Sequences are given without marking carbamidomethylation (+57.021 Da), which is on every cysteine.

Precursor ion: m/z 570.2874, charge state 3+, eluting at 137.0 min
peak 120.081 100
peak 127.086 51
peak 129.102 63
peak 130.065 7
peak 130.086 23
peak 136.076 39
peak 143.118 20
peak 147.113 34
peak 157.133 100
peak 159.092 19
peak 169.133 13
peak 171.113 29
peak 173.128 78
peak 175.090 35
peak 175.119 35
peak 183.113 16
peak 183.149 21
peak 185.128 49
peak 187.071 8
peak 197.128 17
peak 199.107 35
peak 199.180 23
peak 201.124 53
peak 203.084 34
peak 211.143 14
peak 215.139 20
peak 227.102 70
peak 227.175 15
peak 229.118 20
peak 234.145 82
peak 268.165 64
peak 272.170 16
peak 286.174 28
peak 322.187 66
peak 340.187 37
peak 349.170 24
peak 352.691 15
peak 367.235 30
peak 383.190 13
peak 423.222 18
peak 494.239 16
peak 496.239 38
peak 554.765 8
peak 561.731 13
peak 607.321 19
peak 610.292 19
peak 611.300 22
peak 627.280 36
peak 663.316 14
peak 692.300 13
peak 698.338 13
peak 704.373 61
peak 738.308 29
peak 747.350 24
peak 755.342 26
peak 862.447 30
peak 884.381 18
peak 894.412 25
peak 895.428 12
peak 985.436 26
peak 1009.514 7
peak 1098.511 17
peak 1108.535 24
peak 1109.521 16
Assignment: ALTVPELTQ(+0.98)QMFDSK
Reliability: 95%
Could also be: n/a
Modifications: deamidation on Q9 | Mass error: +0.8 ppm | Matched intensity: 45% | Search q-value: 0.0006
Identified fragments: 120.081 imm. F; 157.133 a2+; 234.145 y2+; 268.165 b3-H2O+; 129.102 y1-H2O+; 185.128 b2+; 496.239 y4+; 340.187 int PEL; 627.280 y5+; 175.090 y3++; 147.113 y1+; 367.235 b4-H2O+; 738.308 y6-NH3+; 286.174 b3+; 755.342 y6+; 985.436 y8+; 349.170 y3+; 130.086 y1-NH3+; 884.381 y7+; 1098.511 y9+; 698.338 int PELTQ(+0.98)Q

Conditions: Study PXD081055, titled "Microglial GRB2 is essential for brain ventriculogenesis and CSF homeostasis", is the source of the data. Sample origin: Mus musculus. Sample details: material: whole brain; genotype: microglia-specific Grb2 knockout (Cx3cr1-Cre Grb2 fl/fl); health: hydrocephalus. Digestion enzyme: trypsin. Acquisition details: instrument Q Exactive Plus, fragmentation HCD.